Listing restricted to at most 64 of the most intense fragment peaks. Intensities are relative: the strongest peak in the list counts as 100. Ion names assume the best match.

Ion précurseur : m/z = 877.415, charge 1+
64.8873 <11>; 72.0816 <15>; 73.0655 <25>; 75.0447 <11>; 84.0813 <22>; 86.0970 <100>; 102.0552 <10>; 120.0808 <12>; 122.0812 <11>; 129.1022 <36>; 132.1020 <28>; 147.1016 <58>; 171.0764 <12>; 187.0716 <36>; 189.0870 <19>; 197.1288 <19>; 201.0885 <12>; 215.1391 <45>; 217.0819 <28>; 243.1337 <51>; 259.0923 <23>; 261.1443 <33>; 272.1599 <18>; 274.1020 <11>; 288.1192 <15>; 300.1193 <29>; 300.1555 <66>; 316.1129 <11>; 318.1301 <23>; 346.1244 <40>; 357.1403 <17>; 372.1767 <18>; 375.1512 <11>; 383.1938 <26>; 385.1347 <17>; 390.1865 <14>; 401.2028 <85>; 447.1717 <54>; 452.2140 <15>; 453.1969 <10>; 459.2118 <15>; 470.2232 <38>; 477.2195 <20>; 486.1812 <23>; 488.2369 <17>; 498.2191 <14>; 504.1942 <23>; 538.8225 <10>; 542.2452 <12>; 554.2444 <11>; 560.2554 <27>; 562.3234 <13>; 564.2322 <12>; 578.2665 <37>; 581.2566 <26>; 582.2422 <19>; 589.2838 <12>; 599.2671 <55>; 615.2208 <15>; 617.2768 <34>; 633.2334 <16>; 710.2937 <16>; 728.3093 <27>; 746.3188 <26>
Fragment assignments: 132.1020: y1 +L, 261.1443: y2 +E, 390.1865: y3 +E, 477.2195: y4 +S, 578.2665: y5 +T, 187.0716: b2 +GE, 300.1555: b3 +I, 401.2028: b4 +T, 488.2369: b5 +S, 617.2768: b6 +E, 746.3188: b7 +E, 243.1337: y2-H2O, 372.1767: y3-H2O, 459.2118: y4-H2O, 560.2554: y5-H2O, 383.1938: b4-H2O, 470.2232: b5-H2O, 599.2671: b6-H2O, 728.3093: b7-H2O, 272.1599: a3, 589.2838: a6, 171.0764: internal TS-H2O, 189.0870: internal TS, 197.1288: internal IT-H2O, 215.1391: internal IT, 217.0819: internal SE, 259.0923: internal EE, 300.1193: internal TSE-H2O, 318.1301: internal TSE, 346.1244: internal SEE, 447.1717: internal TSEE, 86.0970: immonium L/I, 102.0552: immonium E
Potential peptides:
1) GEITSEEL [99%]
Molecular formula: C36H60N8O17; Theoretical neutral mass: 876.4076 Da; Cleavages seen: 6 of 7; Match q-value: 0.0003; Protein: E3 ubiquitin-protein ligase RNF6 (RNF6, Q9Y252); Location: 65-72; Protein's organism: Homo sapiens

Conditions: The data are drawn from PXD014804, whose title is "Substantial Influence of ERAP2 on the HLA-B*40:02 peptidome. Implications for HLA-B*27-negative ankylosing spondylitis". The sample was sourced from Homo sapiens. The study asks how the aminopeptidase ERAP2 shapes the peptide repertoire presented by HLA-B*40:02, an MHC class I allele linked to ankylosing spondylitis. HLA-B*40:02-bound peptides from wild-type and CRISPR ERAP2-knockout C1R-B*40:02 transfectant cells were compared by label-free quantitative LC-MS/MS, with three independent preparations per cell line. Sample conditions: strain: HMy2.C1R transfected with HLA-B*40:02; material: B lymphoblastoid cells; extract: HLA class I-bound peptides (W6/32 immunoaffinity, acid elution). Digestion: none; peptides measured without protease treatment. Acquisition details: instrument Q Exactive, fragmentation HCD.